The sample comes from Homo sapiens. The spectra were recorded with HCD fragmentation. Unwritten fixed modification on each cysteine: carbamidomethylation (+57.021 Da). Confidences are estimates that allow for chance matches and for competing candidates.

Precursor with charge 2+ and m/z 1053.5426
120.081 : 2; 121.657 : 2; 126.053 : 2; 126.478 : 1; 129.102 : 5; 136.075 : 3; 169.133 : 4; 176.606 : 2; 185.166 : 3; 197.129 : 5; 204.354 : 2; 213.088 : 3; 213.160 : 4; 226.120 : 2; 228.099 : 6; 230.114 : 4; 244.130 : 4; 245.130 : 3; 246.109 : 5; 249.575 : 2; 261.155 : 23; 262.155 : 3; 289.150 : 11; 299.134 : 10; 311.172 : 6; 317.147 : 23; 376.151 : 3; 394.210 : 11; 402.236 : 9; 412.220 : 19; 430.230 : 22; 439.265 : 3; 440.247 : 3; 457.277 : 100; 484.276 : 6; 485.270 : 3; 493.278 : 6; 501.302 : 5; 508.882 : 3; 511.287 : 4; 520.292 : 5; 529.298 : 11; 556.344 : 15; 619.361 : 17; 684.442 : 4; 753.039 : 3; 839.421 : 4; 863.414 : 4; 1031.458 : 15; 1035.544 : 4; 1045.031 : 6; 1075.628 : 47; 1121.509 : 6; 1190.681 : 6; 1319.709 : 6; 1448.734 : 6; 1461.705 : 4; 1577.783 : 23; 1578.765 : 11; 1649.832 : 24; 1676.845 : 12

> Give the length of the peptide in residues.
19 residues.

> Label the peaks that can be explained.
ion	m/z
y2 +NK	261.155
y4 +PV	457.277
y5 +V	556.344
y6 +K	684.442
y9 +PFF	1075.628
y11 +ED	1319.709
y12 +E	1448.734
y13 +E	1577.783
y14 +V	1676.845
b3 +STG	246.109
b4 +A	317.147
b5 +L	430.230
b6 +V	529.298
b10	1031.458
y1-H2O	129.102
y2-NH3	244.130
y4-H2O	439.265
y4-NH3	440.247
b3-H2O	228.099
b4-H2O	299.134
b5-H2O	412.220
b6-H2O	511.287
a4	289.150
a5	402.236
a6	501.302
precursor-NH3^2	1045.031
int. VP-CO	169.133
int. LV-CO	185.166
int. VP	197.129
int. DP	213.088
int. LV	213.160
int. TGA	230.114
int. PF	245.130
int. PVN	311.172
int. PFFK	520.292
int. PFFKV	619.361
immonium F	120.081

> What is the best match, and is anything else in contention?
  STGALVEEEDPFFKVPVNK (99%)

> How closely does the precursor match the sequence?
Compared with the calculated m/z (1053.5413), the error amounts to +1.2 ppm.

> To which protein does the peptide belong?
Pigment epithelium-derived factor (SERPINF1, P36955), residues 35 to 53.

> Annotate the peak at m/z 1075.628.
That's y9 at m/z 1075.628, in other words the last 9 residues (PFFKVPVNK), charge 1+.

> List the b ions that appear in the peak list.
b3, b4, b5, b6 and b10.